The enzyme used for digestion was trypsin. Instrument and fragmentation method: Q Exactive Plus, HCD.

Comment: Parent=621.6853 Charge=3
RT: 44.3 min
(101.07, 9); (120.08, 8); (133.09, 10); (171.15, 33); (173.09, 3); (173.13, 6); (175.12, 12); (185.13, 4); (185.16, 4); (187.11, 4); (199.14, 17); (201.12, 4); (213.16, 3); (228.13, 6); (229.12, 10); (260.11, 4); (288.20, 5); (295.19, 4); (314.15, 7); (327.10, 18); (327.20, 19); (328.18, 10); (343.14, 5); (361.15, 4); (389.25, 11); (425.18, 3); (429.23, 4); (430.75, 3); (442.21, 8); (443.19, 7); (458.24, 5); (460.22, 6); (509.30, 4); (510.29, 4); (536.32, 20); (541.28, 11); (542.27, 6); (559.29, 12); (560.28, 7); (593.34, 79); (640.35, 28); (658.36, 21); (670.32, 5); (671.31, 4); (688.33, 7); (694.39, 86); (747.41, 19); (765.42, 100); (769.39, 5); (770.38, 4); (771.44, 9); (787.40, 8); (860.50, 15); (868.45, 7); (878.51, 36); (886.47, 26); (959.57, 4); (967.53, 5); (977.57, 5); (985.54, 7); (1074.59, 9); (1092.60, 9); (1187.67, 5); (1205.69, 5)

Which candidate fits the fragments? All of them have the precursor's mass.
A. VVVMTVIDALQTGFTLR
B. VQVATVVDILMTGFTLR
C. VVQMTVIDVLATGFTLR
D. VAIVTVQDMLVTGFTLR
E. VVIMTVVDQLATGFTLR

C, namely VVQMTVIDVLATGFTLR. For the b and y ions, the match counts are 7 for A, 8 for B, 19 for C, 6 for D and 10 for E.

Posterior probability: 99%
Explained peaks:
| m/z | ion |
|---|---|
| 101.07 | imm(Q) |
| 120.08 | imm(F) |
| 171.15 | a2 |
| 173.09 | internal AT |
| 173.13 | internal TV-CO |
| 175.12 | y1 |
| 185.13 | internal LA |
| 185.16 | internal VI-CO |
| 199.14 | b2 |
| 201.12 | internal TV |
| 213.16 | internal VI |
| 228.13 | internal VQ |
| 229.12 | internal ID |
| 260.11 | internal QM |
| 288.20 | y2 |
| 327.20 | b3 |
| 343.14 | internal QMT-H2O |
| 361.15 | internal QMT |
| 389.25 | y3 |
| 429.23 | internal TVID |
| 430.75 | y8-H2O²⁺ |
| 458.24 | b4 |
| 460.22 | internal VQMT |
| 536.32 | y4 |
| 541.28 | b5-H2O |
| 559.29 | b5 |
| 593.34 | y5 |
| 640.35 | b6-H2O |
| 658.36 | b6 |
| 694.39 | y6 |
| 747.41 | y7-H2O |
| 765.42 | y7 |
| 771.44 | b7 |
| 860.50 | y8-H2O |
| 868.45 | b8-H2O |
| 878.51 | y8 |
| 886.47 | b8 |
| 959.57 | y9-H2O |
| 967.53 | b9-H2O |
| 977.57 | y9 |
| 985.54 | b9 |
| 1074.59 | y10-H2O |
| 1092.60 | y10 |
| 1187.67 | y11-H2O |
| 1205.69 | y11 |